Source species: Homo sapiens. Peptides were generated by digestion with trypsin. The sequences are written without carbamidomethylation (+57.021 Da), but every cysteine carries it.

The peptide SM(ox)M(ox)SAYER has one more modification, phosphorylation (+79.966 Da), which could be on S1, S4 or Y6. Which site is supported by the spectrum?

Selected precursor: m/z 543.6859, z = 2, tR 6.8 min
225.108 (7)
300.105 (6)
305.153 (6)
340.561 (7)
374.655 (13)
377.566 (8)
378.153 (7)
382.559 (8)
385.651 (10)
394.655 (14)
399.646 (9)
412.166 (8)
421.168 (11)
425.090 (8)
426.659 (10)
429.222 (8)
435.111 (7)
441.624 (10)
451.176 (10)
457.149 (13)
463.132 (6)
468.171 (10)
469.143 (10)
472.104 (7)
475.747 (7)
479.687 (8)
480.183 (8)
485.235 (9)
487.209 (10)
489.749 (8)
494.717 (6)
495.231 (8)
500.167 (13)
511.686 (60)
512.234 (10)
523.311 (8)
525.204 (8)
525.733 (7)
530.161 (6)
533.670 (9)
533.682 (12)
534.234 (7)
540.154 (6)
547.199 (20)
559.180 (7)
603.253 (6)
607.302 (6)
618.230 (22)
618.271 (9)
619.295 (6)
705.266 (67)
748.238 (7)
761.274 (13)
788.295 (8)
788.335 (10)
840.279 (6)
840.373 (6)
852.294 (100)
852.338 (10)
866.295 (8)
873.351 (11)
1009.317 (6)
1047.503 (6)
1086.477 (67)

The modified site is Y6, giving SM(ox)M(ox)SAY(ph)ER. b4 at 469.143, y3 at 547.199 and y4 at 618.230 can be explained by Y6 but not by S4. Agreement with y4 at 618.230, y5 at 705.266 and y6 at 852.294 is found for Y6 but not for S1.

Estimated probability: 0.99
Assignments: [(394.66, "y6-64^2+"), (426.66, "y6^2+"), (468.17, "y7-64^2+"), (469.14, "b4"), (500.17, "y7^2+"), (511.69, "prec-64^2+"), (530.16, "y3-17"), (547.20, "y3"), (618.23, "y4"), (705.27, "y5"), (788.30, "y6-64"), (852.29, "y6")]